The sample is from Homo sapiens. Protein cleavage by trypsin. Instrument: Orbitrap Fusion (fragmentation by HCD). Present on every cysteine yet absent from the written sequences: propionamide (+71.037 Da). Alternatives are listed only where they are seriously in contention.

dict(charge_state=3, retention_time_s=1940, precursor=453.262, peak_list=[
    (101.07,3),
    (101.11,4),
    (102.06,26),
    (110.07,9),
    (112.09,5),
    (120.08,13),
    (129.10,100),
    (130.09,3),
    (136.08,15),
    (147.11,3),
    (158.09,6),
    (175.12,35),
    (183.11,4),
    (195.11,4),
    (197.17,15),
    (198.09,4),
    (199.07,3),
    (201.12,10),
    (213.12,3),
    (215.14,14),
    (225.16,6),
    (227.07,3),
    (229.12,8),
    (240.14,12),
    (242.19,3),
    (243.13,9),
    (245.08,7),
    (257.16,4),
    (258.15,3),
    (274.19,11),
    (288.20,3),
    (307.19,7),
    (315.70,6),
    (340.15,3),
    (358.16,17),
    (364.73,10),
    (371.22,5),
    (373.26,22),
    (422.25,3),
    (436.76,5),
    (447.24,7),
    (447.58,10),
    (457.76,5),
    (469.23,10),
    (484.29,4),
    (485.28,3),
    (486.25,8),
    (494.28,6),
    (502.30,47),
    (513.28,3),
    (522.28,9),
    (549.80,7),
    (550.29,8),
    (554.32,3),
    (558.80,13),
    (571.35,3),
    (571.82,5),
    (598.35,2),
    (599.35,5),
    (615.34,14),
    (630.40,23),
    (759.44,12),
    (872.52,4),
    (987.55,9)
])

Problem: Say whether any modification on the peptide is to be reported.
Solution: No, nothing to report.

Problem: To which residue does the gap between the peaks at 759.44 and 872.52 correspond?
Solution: The separation is 113.08, consistent with leucine or isoleucine (L/I) at residue mass 113.08.

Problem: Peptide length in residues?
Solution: Number of residues: 11.

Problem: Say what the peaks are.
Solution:
175.12  y1 +R
274.19  y2 +V
373.26  y3 +V
502.30  y4 +E
630.40  y5 +K
315.70  y5(2+)
759.44  y6 +E
872.52  y7 +L
436.76  y7(2+)
987.55  y8 +D
494.28  y8(2+)
558.80  y9(2+) +E
615.34  y10(2+) +I
242.19  b2 +KI
486.25  b4 +ED
599.35  b5 +L
158.09  y1-NH3
257.16  y2-NH3
484.29  y4-H2O
307.19  y5-NH3(2+)
549.80  y9-H2O(2+)
225.16  b2-NH3
469.23  b4-NH3
101.11  a1
571.35  a5
447.58  prec-NH3(3+)
201.12  internal DL-CO
215.14  internal IE-CO
227.07  internal ED-H2O
229.12  internal DL
240.14  internal EK-H2O
243.13  internal IE
245.08  internal ED
258.15  internal EK
340.15  internal IED-H2O
358.16  internal IED
102.06  Imm-E
112.09  Imm-R-NH3

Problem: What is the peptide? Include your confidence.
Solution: KIEDLEKEVVR - high

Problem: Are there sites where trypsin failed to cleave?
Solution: The number of missed sites is 2: after K1 and K7.

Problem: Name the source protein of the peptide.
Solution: PRKC apoptosis WT1 regulator protein (PAWR, Q96IZ0), residues 271 to 281.

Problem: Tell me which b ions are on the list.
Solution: b2, b4 and b5.

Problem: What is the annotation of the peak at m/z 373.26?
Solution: Ion y3 is the peak at m/z 373.26: the last 3 residues (VVR), charge 1+.